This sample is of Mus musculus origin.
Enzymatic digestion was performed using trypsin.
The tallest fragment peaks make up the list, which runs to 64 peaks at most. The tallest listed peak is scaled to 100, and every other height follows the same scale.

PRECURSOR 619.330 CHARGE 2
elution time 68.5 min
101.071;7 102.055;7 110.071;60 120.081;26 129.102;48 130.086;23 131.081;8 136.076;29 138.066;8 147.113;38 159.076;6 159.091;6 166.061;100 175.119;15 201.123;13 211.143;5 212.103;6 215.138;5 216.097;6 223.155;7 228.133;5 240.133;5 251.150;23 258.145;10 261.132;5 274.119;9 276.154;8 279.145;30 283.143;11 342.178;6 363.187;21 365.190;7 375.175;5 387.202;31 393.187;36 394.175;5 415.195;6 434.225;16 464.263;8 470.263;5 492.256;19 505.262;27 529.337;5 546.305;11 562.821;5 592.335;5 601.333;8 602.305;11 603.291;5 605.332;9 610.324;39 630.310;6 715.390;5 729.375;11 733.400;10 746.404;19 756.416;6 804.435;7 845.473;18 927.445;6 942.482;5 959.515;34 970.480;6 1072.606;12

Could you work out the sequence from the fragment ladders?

With a charge of 2+, the precursor at m/z 619.330 amounts to 1236.645 Da as a neutral molecule.

y series, reading in from the C-terminus, initial value water plus a proton (19.018):
y1 147.113: +128.095 = K
y2 276.154: +129.041 = E
y3 363.187: +87.033 = S
y4 434.225: +71.038 = A
y5 505.262: +71.037 = A
y7 746.404: +241.142 = a gap, perhaps L/I + Q
y8 845.473: +99.069 = V
y9 959.515: +114.042 = N
y10 1072.606: +113.091 = L/I
From the final y ion to the whole peptide (MH+): 165.05 = H with the terminal +27.99

b series, read from the N-terminus, beginning at a proton (1.007):
b1 166.061: +165.054 = H with the terminal +27.99
b2 279.145: +113.084 = L/I
b3 393.187: +114.042 = N
b4 492.256: +99.069 = V
b6 733.400: +241.144 = a gap, perhaps L/I + Q
b7 804.435: +71.035 = A

Reading, N- to C-terminus: [+27.9949]-HLNV[241.144 Da]AASEK (unresolved stretches are given as masses). Mass does not tell L from I, so L stands for either.

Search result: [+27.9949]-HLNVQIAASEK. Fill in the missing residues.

Gap 241.144 -> QI (241.143)
Peptide mass: 1236.646 Da (calculated).

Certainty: probable
Ion assignments: 147.113 = y1 | 276.154 = y2 | 363.187 = y3 | 434.225 = y4 | 505.262 = y5 | 746.404 = y7 | 845.473 = y8 | 959.515 = y9 | 1072.606 = y10 | 166.061 = b1 | 279.145 = b2 | 393.187 = b3 | 492.256 = b4 | 733.400 = b6 | 804.435 = b7 | 129.102 = y1-18 | 130.086 = y1-17 | 258.145 = y2-18 | 729.375 = y7-17 | 942.482 = y9-17 | 261.132 = b2-18 | 375.175 = b3-18 | 602.305 = b5-18 | 603.291 = b5-17 | 715.390 = b6-18 | 138.066 = a1 | 251.150 = a2 | 365.190 = a3 | 464.263 = a4 | 610.324 = parent-18^2+ | 131.081 = AS-28 internal | 159.076 = AS internal | 228.133 = LN internal | 342.178 = NVQ internal | 101.071 = imm. Q | 102.055 = imm. E | 110.071 = imm. H